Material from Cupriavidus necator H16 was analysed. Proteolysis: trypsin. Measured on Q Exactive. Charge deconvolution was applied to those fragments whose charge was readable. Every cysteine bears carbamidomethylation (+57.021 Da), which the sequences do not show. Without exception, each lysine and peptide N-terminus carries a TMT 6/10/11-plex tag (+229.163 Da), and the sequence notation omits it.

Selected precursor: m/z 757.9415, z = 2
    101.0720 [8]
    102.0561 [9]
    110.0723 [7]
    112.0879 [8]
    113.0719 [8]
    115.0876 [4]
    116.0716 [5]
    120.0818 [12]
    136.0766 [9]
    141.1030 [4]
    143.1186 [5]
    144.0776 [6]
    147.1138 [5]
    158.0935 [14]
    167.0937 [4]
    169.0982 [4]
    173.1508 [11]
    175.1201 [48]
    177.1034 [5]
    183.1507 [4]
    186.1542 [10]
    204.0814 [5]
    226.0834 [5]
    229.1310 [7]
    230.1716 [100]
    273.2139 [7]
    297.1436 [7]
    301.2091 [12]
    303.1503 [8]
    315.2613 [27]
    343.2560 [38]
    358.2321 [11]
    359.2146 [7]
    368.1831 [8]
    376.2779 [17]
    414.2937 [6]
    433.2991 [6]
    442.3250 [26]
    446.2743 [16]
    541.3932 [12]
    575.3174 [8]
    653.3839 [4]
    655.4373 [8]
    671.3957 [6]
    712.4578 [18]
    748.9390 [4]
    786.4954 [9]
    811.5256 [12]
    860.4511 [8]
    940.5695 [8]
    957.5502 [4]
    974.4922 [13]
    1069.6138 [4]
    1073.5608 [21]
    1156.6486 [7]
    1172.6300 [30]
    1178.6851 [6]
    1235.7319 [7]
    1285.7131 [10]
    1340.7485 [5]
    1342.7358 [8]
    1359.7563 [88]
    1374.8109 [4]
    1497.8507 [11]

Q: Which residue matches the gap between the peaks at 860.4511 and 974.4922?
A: Subtraction gives 114.0411, which matches the residue mass of asparagine (N) (114.0429).

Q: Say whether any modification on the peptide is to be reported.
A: No, none to report.

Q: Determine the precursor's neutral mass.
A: 1513.868 Da. Working: subtract the proton mass 1.00728 from the m/z, then multiply by 2.

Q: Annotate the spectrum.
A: y1 +R (175.1201) | y4 +SLA (446.2743) | y5 +E (575.3174) | y8 +GVE (860.4511) | y9 +N (974.4922) | y10 +V (1073.5608) | y11 +V (1172.6300) | b1 +I (343.2560) | b2 +V (442.3250) | b3 +V (541.3932) | b4 +N (655.4373) | b5 +G (712.4578) | b6 +V (811.5256) | b7 +E (940.5695) | b8 +E (1069.6138) | b9 +S (1156.6486) | y1-NH3 (158.0935) | y2-NH3 (229.1310) | a1 (315.2613) | prec-H2O²⁺ (748.9390) | imm(E) (102.0561) | imm(R-NH3) (112.0879) | cleaved tag (230.1716)

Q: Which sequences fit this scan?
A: IVVNGVEESLAR
Reliability: 99%
Could also be: none found

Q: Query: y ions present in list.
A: y1, y4, y5, y8, y9, y10 and y11.

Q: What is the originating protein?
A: UDP-N-acetylmuramate--L-alanyl-gamma-D-glutamyl-meso-2,6-diaminoheptandioate ligase (murC1, Q0K6X9), residues 217 to 228.

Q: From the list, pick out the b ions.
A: b1, b2, b3, b4, b5, b6, b7, b8 and b9.